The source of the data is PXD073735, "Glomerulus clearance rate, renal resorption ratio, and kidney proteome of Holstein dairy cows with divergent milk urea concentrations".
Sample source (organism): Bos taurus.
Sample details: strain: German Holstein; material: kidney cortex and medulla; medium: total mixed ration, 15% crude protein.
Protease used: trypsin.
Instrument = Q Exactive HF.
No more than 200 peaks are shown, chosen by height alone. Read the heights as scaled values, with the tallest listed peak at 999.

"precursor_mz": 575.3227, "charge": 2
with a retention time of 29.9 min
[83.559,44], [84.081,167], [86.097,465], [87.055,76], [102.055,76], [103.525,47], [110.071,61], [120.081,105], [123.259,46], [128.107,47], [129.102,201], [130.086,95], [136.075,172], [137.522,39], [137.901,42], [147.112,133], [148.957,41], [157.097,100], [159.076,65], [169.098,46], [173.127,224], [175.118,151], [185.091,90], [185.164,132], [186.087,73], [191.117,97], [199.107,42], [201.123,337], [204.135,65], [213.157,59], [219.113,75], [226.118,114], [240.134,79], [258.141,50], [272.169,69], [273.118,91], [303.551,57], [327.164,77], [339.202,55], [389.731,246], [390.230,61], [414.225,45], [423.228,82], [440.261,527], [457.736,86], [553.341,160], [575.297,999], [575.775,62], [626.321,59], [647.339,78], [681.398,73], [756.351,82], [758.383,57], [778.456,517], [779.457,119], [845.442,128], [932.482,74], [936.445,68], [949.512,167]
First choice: VTGNPQLPAPR (confidence 99%)
Mods: none
Elemental formula: C50H84N16O15
Calculated monoisotopic mass: 1148.6302 Da
Bond coverage: 8 of 10
Species: Bos taurus
Measured neutral mass: 1148.631 Da
Stretches of unproven order: V1-T2, P8-A9
Matched peaks:
175.118: y1+
272.169: y2+
440.261: y4+
553.341: y5+
681.398: y6+
778.456: y7+
389.731: y7++
949.512: y9+
201.123: b2+
258.141: b3+
423.228: y4-NH3+
932.482: y9-NH3+
240.134: b3-H2O+
173.127: a2+
159.076: internal TG
169.098: internal PA
226.118: internal PQ
273.118: internal TGN
339.202: internal PQL
86.097: imm. L/I
87.055: imm. N
390.230: y7++ 13C
779.457: y7+ 13C